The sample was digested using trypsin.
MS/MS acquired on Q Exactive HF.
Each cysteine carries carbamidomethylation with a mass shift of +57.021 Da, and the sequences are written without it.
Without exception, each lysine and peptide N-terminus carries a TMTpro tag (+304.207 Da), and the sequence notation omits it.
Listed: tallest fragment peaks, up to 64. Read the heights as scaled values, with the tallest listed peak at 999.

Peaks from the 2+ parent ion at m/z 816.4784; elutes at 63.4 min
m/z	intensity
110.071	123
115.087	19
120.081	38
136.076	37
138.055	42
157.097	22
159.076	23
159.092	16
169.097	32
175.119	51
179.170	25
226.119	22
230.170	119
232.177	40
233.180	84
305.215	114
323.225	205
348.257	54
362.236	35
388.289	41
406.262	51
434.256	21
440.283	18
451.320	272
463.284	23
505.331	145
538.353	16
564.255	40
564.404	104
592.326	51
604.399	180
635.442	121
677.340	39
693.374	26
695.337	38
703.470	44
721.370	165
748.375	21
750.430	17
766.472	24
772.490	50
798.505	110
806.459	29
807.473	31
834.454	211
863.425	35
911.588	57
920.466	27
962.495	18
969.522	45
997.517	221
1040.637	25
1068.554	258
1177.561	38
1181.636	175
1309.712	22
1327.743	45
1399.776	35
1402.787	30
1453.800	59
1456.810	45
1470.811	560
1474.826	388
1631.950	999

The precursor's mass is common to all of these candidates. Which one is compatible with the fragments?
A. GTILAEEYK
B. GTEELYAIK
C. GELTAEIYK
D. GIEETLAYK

It's B: GTEELYAIK.

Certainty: 0.99
Peak assignments:
- p+, 1631.950
- y1+, 451.320
- b7+, 1068.554
- b6+, 997.517
- b5+, 834.454
- b8+, 1181.636
- b4+, 721.370
- y3+, 635.442
- tag ion, 305.215
- y4+, 798.505
- y2+, 564.404
- y5+, 911.588
- b3+, 592.326
- a6+, 969.522
- immonium Y, 136.076
- b1+, 362.236
- p-H2O++, 807.473
- a5+, 806.459
- a4+, 693.374
- y6+, 1040.637
- b2+, 463.284